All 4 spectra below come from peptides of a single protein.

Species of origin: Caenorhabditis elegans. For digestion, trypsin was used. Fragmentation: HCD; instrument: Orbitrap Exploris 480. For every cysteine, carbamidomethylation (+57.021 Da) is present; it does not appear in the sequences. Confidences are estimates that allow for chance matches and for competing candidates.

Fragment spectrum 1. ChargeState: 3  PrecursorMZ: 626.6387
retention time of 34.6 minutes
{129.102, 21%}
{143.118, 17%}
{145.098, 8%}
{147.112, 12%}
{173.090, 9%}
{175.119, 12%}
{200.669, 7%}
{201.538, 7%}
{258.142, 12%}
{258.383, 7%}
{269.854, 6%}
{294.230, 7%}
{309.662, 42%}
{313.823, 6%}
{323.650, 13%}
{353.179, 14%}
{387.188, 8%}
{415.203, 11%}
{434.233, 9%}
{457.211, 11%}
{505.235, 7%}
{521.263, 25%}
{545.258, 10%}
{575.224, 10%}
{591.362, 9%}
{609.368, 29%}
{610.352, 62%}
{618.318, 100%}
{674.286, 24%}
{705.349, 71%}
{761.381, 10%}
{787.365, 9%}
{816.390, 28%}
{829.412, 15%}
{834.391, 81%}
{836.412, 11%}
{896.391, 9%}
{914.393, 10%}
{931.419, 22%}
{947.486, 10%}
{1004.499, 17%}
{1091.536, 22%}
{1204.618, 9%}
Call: TAQNCVLSGIESPSTSAR (near certain)
Ions assigned:
mz,ion
145.098,a2
173.090,b2
175.119,y1
258.142,int LSG
309.662,y6++
353.179,y7++
387.188,int SGIE
434.233,y4
521.263,y5
575.224,b5
618.318,y6
674.286,b6
705.349,y7
787.365,b7
816.390,y8-H2O
834.391,y8
914.393,b9-NH3
931.419,b9
947.486,y9
1004.499,y10
1091.536,y11
1204.618,y12

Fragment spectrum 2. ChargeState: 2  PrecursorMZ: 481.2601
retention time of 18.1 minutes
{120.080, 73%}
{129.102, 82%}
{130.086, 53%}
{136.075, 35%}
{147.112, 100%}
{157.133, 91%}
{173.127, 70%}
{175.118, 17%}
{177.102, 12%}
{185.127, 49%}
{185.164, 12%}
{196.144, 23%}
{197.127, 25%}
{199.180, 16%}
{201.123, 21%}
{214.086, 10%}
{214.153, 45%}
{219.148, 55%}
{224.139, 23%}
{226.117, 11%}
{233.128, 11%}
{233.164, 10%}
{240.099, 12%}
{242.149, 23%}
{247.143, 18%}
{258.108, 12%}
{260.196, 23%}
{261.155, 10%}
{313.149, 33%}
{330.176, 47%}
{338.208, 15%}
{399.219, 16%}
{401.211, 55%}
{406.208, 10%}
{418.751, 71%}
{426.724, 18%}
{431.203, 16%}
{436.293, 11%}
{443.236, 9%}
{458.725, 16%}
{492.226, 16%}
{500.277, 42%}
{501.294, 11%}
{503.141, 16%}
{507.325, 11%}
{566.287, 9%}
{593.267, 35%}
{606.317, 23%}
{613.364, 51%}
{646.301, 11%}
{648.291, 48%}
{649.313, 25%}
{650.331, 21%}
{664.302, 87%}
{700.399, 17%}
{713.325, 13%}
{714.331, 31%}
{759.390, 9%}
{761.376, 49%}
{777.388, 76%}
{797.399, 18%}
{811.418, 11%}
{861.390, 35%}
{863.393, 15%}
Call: ALIATCGQK (near certain)
Ions assigned:
mz,ion
129.102,y1-H2O
130.086,y1-NH3
147.112,y1
157.133,a2
185.127,b2
492.226,y4
593.267,y5
664.302,y6
777.388,y7
797.399,b8-H2O

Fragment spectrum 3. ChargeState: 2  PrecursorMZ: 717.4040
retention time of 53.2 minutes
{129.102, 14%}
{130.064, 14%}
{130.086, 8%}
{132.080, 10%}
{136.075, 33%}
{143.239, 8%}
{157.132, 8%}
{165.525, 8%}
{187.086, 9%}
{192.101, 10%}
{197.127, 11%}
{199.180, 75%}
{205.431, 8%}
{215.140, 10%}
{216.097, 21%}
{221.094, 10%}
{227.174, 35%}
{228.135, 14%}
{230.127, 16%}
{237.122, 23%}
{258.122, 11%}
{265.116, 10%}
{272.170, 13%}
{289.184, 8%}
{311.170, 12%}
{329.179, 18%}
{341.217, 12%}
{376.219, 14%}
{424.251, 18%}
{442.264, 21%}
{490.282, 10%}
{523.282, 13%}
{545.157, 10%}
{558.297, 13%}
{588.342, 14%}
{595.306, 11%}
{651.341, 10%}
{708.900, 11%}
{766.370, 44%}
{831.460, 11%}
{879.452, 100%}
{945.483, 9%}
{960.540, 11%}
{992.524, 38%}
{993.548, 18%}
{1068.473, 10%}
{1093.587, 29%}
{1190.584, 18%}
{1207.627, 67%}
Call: ILNTLLDQFSAAK (near certain)
Ions assigned:
mz,ion
129.102,y1-H2O
130.086,y1-NH3
197.127,int TL-H2O
199.180,a2
215.140,int TL
216.097,int NT
227.174,b2
228.135,int LN
289.184,y3
311.170,int LNT-H2O
329.179,int LNT
341.217,b3
376.219,y4
424.251,b4-H2O
442.264,b4
523.282,y5
595.306,y11-H2O++
651.341,y6
766.370,y7
879.452,y8
992.524,y9
1093.587,y10
1207.627,y11

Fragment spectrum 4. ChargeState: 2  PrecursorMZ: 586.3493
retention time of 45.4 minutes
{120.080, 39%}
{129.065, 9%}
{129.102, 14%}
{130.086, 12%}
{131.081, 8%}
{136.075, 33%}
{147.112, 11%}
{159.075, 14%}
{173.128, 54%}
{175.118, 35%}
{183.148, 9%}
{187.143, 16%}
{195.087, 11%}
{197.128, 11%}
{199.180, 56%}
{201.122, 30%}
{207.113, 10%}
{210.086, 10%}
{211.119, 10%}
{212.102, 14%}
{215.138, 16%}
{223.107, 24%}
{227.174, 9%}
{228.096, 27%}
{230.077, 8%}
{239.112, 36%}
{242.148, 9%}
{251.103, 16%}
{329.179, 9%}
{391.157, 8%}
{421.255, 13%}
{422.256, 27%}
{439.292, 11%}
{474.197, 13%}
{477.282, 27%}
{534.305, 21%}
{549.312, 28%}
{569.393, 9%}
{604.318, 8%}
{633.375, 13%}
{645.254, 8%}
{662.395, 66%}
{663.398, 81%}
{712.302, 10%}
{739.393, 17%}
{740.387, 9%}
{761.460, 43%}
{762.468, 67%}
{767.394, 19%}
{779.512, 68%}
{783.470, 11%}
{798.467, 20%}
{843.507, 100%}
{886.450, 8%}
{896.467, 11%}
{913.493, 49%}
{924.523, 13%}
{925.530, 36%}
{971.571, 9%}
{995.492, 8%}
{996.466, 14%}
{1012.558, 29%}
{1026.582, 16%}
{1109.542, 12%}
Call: SLQPLVVM[Oxidation]LR (very likely)
Ions assigned:
mz,ion
173.128,a2
175.118,y1
201.122,b2
329.179,b3
422.256,y7++
534.305,y4
633.375,y5
779.512,y7-CH4SO
843.507,y7
971.571,y8

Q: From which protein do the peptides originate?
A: TOG domain-containing protein (gcn-1, B3CJ34).